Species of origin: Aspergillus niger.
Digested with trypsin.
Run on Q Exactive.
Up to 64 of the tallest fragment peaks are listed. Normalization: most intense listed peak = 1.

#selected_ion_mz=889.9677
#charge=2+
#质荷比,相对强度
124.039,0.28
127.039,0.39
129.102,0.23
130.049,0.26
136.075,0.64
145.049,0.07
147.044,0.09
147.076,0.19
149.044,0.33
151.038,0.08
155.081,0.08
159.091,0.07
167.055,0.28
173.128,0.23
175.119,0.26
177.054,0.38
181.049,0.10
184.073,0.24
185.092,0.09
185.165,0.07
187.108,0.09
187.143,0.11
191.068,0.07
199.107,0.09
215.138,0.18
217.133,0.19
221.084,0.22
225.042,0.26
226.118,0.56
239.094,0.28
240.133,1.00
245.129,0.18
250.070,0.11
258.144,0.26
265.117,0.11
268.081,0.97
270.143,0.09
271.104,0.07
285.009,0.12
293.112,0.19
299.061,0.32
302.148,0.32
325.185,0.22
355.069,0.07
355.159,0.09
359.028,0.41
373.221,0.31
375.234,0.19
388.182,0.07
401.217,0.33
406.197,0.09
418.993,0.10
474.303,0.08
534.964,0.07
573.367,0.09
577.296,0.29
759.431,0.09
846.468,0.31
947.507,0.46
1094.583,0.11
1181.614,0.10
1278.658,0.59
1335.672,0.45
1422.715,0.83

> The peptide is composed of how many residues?
Number of residues: 18.

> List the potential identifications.
* GSLVSGPSFTSGEVVSLR (near certain)

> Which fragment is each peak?
y1 = 175.119; b3-H2O = 240.133; b3 = 258.144; y3 = 375.234; y4 = 474.303; y5 = 573.367; y7 = 759.431; y8 = 846.468; y9 = 947.507; y10 = 1094.583; y11 = 1181.614; y12 = 1278.658; y13 = 1335.672; y14 = 1422.715

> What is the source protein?
Alpha-L-arabinofuranosidase B (abfB, P42255), residues 336 to 353 (not unique: other genes encoding it, 3).

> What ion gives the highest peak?
The ion observed at m/z 240.133 is b3-H2O. It represents the first 3 residues (GSL), charge 1+ after loss of water.